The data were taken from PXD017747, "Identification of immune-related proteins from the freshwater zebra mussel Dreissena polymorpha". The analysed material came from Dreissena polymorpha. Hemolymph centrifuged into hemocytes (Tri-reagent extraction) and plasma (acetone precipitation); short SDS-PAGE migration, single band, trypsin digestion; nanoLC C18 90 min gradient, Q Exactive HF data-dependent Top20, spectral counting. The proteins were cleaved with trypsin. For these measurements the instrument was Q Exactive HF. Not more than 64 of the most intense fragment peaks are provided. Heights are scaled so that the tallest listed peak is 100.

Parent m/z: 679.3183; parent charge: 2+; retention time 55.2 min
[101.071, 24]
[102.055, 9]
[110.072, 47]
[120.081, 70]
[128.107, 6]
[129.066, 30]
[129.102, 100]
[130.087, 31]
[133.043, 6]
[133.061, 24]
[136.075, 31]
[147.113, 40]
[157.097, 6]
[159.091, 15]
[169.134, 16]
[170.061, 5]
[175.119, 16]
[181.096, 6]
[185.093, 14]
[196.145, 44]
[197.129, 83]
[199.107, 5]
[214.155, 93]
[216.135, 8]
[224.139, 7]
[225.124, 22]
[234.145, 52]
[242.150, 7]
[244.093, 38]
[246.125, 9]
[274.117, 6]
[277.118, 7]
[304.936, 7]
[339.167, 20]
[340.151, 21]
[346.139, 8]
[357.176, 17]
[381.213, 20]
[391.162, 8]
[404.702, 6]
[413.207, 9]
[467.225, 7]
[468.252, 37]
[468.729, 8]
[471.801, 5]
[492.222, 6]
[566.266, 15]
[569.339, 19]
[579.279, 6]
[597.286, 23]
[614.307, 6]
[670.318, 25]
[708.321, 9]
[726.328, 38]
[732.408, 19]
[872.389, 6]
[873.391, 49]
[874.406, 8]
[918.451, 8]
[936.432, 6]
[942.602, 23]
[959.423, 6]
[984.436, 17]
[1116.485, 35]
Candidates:
1. QIDQFEESFSK [near certain]
Monoisotopic mass: 1356.6198 Da
Precursor error: +1.7 ppm
Matched intensity: 63%
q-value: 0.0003
Taxon: Dreissena polymorpha
Order taken from the database: Q1-I2
Peaks accounted for:
[101.071, 24] "a1"
[102.055, 9] "imm(E)"
[110.072, 47] "none"
[120.081, 70] "imm(F)"
[128.107, 6] "none"
[129.066, 30] "none"
[129.102, 100] "y1-H2O"
[130.087, 31] "y1-NH3"
[133.043, 6] "none"
[133.061, 24] "none"
[136.075, 31] "none"
[147.113, 40] "y1"
[157.097, 6] "none"
[159.091, 15] "none"
[169.134, 16] "none"
[170.061, 5] "none"
[175.119, 16] "none"
[181.096, 6] "none"
[185.093, 14] "none"
[196.145, 44] "none"
[197.129, 83] "none"
[199.107, 5] "none"
[214.155, 93] "a2"
[216.135, 8] "y2-H2O"
[224.139, 7] "b2-H2O"
[225.124, 22] "b2-NH3"
[234.145, 52] "y2"
[242.150, 7] "b2"
[244.093, 38] "internal DQ"
[246.125, 9] "none"
[274.117, 6] "none"
[277.118, 7] "internal FE"
[304.936, 7] "none"
[339.167, 20] "b3-H2O"
[340.151, 21] "b3-NH3"
[346.139, 8] "none"
[357.176, 17] "b3"
[381.213, 20] "y3"
[391.162, 8] "internal DQF"
[404.702, 6] "none"
[413.207, 9] "none"
[467.225, 7] "b4-H2O"
[468.252, 37] "y4"
[468.729, 8] "none"
[471.801, 5] "none"
[492.222, 6] "y8-H2O++"
[566.266, 15] "none"
[569.339, 19] "none"
[579.279, 6] "y5-H2O"
[597.286, 23] "y5"
[614.307, 6] "none"
[670.318, 25] "precursor-H2O++"
[708.321, 9] "y6-H2O"
[726.328, 38] "y6"
[732.408, 19] "none"
[872.389, 6] "b7-H2O"
[873.391, 49] "y7"
[874.406, 8] "none"
[918.451, 8] "none"
[936.432, 6] "none"
[942.602, 23] "none"
[959.423, 6] "b8-H2O"
[984.436, 17] "y8-NH3"
[1116.485, 35] "y9"